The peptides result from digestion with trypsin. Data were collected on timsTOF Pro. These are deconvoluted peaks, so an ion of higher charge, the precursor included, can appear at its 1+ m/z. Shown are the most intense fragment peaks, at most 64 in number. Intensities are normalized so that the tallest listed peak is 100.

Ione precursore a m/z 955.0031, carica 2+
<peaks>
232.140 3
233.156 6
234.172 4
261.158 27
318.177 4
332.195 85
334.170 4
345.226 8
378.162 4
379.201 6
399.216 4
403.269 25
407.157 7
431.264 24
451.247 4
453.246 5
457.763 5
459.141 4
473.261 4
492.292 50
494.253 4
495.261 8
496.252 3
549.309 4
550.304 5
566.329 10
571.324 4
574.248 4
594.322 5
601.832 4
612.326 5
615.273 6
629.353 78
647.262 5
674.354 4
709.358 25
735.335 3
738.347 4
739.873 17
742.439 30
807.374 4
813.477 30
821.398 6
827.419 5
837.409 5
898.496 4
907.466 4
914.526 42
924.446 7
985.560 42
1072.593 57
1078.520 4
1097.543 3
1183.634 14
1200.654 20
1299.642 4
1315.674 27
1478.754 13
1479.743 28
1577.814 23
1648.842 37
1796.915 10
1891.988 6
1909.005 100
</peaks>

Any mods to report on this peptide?
None.

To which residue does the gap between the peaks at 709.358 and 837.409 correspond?
The spacing of 128.051 matches glutamine (Q), whose residue mass is 128.059.

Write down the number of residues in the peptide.
Its length is 17 residues.

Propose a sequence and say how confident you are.
LFAVYDQSATALHFLGR
Reliability: secure, 99%

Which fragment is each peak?
232.14 = y2; 261.16 = b2; 332.20 = b3; 345.23 = y3; 403.27 = a4; 407.16 = int(YDQ); 431.26 = b4; 457.76 = y8++; 492.29 = y4; 594.32 = b5; 612.33 = y5-NH3; 629.35 = y5; 709.36 = b6; 739.87 = y13++; 742.44 = y6; 813.48 = y7; 837.41 = b7; 914.53 = y8; 924.45 = b8; 985.56 = y9; 1072.59 = y10; 1078.52 = b10-H2O; 1183.63 = y11-NH3; 1200.65 = y11; 1315.67 = y12; 1478.75 = y13; 1577.81 = y14; 1648.84 = y15; 1909.01 = p

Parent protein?
Angiotensinogen (AGT, P01019), residues 452 to 468.

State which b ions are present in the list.
b2, b3, b4, b5, b6, b7 and b8.

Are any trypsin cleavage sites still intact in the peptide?
Zero.

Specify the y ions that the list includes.
y2, y3, y4, y5, y6, y7, y8, y9, y10, y11, y12, y13, y14 and y15.